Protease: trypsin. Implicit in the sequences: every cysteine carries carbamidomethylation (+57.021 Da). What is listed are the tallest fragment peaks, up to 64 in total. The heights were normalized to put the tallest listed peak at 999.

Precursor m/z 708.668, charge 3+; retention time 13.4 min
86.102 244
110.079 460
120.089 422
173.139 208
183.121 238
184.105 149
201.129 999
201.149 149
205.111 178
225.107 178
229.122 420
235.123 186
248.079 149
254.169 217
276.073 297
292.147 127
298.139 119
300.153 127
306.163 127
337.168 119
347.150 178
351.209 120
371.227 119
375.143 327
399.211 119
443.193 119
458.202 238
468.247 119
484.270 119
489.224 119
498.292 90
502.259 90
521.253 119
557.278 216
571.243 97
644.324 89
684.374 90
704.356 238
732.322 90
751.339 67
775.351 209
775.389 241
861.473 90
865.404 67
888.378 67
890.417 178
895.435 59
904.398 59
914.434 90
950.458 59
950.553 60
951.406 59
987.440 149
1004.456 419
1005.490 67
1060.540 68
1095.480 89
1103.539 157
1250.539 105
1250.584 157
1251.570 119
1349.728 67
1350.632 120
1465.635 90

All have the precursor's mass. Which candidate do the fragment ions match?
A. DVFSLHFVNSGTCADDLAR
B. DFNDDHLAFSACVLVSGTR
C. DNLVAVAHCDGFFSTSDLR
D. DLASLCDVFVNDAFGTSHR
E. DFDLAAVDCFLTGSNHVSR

DLASLCDVFVNDAFGTSHR, choice D. The number of matched b and y ions is 0 for A, 0 for B, 1 for C, 10 for D and 0 for E.

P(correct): 99%
Ion assignments: y3 = 399.211 | y5 = 557.278 | y6 = 704.356 | y7 = 775.389 | y8 = 890.417 | y9 = 1004.456 | y10 = 1103.539 | y11 = 1250.584 | b2 = 229.122 | b3 = 300.153 | y9-NH3 = 987.440 | y16-NH3(2+) = 904.398